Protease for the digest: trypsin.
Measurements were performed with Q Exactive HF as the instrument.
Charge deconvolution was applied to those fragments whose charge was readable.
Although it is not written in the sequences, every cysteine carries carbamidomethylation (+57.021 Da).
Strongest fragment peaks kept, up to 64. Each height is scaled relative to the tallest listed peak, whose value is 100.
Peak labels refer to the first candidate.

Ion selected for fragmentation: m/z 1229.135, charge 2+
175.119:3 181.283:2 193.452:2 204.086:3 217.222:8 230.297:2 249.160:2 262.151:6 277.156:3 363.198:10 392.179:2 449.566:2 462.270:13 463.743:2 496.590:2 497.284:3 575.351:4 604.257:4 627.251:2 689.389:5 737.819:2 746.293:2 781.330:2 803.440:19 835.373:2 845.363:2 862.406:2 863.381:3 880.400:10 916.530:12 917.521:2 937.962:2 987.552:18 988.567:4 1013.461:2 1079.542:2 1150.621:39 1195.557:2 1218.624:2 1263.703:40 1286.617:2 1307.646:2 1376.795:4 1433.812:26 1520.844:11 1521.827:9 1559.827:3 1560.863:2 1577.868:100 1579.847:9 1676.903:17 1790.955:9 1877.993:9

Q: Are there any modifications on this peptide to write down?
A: No, nothing to report.

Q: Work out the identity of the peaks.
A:
m/z 1577.87: y15
m/z 1263.70: y11
m/z 1150.62: y10
m/z 1433.81: y13
m/z 803.44: y7
m/z 987.55: y9
m/z 1676.90: y16
m/z 462.27: y4
m/z 916.53: y8
m/z 1520.84: y14
m/z 880.40: b8
m/z 363.20: y3
m/z 1790.96: y17
m/z 1877.99: y18
m/z 262.15: y2
m/z 689.39: y6
m/z 575.35: y5
m/z 1376.80: y12
m/z 175.12: y1
m/z 863.38: b8-NH3
m/z 277.16: b2
m/z 1559.83: y15-H2O
m/z 781.33: b7
m/z 1560.86: y15-NH3
m/z 249.16: a2
m/z 1307.65: b13
m/z 392.18: b3
m/z 862.41: b8-H2O

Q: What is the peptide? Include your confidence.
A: YLDSTSNVGSGIIYAINNIVTSR - 0.99

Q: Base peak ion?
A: What appears at m/z 1577.868 is y15, namely the last 15 residues (GSGIIYAINNIVTSR), charge 1+.

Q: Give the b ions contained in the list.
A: b2, b3, b7, b8 and b13.